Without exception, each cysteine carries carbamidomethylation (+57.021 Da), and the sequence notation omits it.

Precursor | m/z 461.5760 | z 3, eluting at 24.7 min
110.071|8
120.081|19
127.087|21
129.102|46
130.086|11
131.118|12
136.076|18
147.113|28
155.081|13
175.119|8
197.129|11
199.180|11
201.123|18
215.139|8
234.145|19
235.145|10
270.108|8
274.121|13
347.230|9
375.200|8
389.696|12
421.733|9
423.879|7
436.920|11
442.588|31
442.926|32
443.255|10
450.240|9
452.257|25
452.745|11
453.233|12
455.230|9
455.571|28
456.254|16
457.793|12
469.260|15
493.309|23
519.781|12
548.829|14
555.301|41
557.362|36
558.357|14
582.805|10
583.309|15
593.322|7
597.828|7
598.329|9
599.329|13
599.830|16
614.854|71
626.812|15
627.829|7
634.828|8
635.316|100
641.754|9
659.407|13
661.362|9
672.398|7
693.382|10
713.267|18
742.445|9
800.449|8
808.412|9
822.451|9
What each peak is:
ion	m/z
imm(H)	110.07
y1-H2O	129.10
y1-NH3	130.09
y1	147.11
y2	234.15
b2	274.12
y3	347.23
y11 3+	423.88
precursor-H2O 3+	455.57
y8 2+	469.26
y9 2+	519.78
y10 2+	555.30
y5	557.36
y11-NH3 2+	626.81
y11 2+	635.32
y6	672.40
y7	800.45
Sequence: ICATHQDPLLSK (near certain)
Modified residues: only the fixed ones; Calculated mass: 1381.7024 Da; Precursor mass error: +2.7 ppm; Intensity explained: 38%; Bond coverage: 10 of 11; Stretches of unproven order: P8-L9

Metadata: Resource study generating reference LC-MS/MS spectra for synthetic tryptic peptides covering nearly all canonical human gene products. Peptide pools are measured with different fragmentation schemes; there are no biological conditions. Recorded for this sample: run type: standard. MS/MS fragmentation: HCD. These are synthetic peptides, not a digest.